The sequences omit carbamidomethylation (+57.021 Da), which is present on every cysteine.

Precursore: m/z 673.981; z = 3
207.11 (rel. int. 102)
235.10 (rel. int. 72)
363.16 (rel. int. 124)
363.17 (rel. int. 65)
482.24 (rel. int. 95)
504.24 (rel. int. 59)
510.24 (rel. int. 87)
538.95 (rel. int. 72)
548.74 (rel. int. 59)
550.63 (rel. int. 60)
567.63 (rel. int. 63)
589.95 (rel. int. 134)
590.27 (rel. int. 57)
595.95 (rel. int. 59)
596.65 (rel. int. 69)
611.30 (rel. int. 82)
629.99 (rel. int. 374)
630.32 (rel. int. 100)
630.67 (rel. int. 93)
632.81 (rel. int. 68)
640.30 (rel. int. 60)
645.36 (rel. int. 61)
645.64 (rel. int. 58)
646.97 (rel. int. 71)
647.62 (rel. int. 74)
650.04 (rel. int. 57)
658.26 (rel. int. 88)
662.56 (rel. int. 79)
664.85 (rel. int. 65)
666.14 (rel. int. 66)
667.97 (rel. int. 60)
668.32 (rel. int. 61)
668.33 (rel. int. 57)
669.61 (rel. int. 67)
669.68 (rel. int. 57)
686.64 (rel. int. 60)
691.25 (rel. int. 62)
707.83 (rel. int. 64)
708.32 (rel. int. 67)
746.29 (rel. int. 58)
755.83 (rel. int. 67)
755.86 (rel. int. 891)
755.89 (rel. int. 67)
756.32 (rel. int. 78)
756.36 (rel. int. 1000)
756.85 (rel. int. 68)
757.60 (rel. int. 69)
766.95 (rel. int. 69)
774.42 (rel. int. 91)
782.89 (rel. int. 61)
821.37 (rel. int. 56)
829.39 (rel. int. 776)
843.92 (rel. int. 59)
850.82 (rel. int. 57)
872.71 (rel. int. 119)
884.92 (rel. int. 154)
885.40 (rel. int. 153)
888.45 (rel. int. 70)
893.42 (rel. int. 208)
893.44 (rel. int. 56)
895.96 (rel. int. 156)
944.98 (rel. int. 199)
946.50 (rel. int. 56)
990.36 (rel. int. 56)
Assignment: SFQFPDICHNVNVEGTR - strong, 90%
Mods: only the fixed ones
Molecular formula: C87H130N26O28S
Share of listed intensity explained: 44%
Backbone bonds with an ion: 5 of 16
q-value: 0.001
Species: Candidatus Lokiarchaeum
Peak annotations:
363.16 → b3
595.95 → y15^3
667.97 → parent-18^3
755.86 → y13^2
756.36 → y13^2+i
774.42 → y7
829.39 → y14^2
884.92 → y15-17^2
888.45 → y8
893.42 → y15^2

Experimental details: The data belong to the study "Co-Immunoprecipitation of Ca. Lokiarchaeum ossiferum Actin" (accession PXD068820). Organism(s): Candidatus Lokiarchaeum ossiferum. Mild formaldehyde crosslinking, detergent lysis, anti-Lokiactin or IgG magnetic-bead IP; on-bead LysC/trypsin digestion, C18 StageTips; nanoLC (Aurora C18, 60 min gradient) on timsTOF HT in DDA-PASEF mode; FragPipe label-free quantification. Sample details: material: formaldehyde-crosslinked cell lysate; treatment: IgG beads (control); extract: immunoprecipitation, on-bead digest. Proteolysis was carried out with trypsin. Spectra were acquired on timsTOF HT.